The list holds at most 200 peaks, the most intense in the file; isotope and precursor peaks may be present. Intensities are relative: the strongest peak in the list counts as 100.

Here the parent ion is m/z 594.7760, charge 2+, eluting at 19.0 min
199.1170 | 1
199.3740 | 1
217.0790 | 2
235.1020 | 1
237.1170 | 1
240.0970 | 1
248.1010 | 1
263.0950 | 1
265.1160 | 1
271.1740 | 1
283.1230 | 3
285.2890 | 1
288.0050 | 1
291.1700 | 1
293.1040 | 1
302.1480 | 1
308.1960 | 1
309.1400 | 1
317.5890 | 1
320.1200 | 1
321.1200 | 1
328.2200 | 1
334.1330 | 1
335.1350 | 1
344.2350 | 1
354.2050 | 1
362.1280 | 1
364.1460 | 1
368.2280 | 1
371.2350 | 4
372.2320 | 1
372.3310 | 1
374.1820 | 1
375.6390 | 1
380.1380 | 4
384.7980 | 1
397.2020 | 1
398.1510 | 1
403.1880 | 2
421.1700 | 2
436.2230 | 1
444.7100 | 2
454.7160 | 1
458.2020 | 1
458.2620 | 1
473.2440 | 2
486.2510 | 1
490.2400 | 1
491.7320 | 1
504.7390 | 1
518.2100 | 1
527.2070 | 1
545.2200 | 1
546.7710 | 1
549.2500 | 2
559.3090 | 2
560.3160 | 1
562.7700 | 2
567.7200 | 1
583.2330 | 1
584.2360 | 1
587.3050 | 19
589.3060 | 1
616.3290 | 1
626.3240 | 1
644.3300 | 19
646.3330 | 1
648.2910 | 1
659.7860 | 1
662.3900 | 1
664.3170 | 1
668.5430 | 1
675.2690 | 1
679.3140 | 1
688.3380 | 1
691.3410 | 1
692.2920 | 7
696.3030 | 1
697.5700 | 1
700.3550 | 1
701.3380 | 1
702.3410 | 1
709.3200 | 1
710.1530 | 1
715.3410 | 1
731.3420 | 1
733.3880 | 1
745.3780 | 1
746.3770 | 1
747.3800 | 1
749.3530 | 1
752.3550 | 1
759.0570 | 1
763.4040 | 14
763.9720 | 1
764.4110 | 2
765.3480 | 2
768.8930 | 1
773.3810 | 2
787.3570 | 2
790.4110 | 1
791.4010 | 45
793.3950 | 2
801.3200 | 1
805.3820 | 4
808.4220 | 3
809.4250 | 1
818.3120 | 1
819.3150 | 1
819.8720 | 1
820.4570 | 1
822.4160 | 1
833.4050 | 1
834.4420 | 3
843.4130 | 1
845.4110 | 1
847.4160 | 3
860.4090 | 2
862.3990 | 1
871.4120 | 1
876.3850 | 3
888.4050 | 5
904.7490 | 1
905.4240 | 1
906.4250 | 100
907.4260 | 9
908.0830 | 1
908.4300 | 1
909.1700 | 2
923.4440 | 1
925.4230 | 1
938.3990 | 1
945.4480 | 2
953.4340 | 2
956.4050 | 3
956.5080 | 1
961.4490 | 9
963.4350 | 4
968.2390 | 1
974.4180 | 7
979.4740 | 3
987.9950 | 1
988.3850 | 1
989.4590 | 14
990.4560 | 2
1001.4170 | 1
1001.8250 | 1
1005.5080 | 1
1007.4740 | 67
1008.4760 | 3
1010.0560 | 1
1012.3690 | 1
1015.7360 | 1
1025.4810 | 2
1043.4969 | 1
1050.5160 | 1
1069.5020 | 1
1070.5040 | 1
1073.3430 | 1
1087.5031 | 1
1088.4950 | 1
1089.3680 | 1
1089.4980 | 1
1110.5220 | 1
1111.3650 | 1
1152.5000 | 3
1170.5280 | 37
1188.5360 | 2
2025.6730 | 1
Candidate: TLRSEGFDTY 99%
Modified residues: none; Calculated monoisotopic mass: 1187.5459 Da; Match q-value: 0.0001; From protein: Proliferating cell nuclear antigen (PCNA, P12004); Observed mass: 1187.537 Da
Fragment annotation: 906.4250 (b8) | 1007.4740 (b9) | 791.4010 (b7) | 644.3300 (b6) | 587.3050 (b5) | 989.4590 (b9-H2O) | 763.4040 (a7) | 907.4260 (b8 13C) | 974.4180 (y8) | 888.4050 (b8-H2O) | 380.1380 (y3-H2O) | 371.2350 (b3) | 283.1230 (y2) | 1008.4760 (b9 13C) | 956.4050 (y8-H2O) | 979.4740 (a9) | 559.3090 (a5) | 773.3810 (b7-H2O) | 217.0790 (internal SE) | 1188.5360 (precursor) | 764.4110 (a7 13C) | 444.7100 (b8-H2O^2) | 990.4560 (b9-H2O 13C) | 421.1700 (internal SEGF) | 265.1160 (y2-H2O) | 458.2620 (b4) | 626.3240 (b6-H2O) | 616.3290 (a6) | 545.2200 (y4) | 263.0950 (internal FD) | 527.2070 (y4-H2O) | 320.1200 (internal GFD) | 364.1460 (internal FDT) | 560.3160 (a5 13C) | 908.4300 (b8 13C2) | 818.3120 (y7) | 398.1510 (y3) | 819.3150 (y7 13C) | 334.1330 (internal EGF) | 1088.4950 (y9 13C) | 1087.5031 (y9) | 1089.4980 (y9 13C2) | 354.2050 (b3-NH3) | 372.2320 (b3 13C) | 335.1350 (internal EGF 13C) | 321.1200 (internal GFD 13C) | 235.1020 (internal FD-CO) | 1069.5020 (y9-H2O)

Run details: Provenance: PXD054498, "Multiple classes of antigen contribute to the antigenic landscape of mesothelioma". The biological source of the sample is Homo sapiens. Sample details: material: pleural effusion cells; clinical group: epithelioid malignant pleural mesothelioma; extract: HLA class I peptides (W6/32 immunoprecipitation). Protease treatment was omitted before the peptides were measured. These spectra were measured on Bruker Daltonics timsTOF series.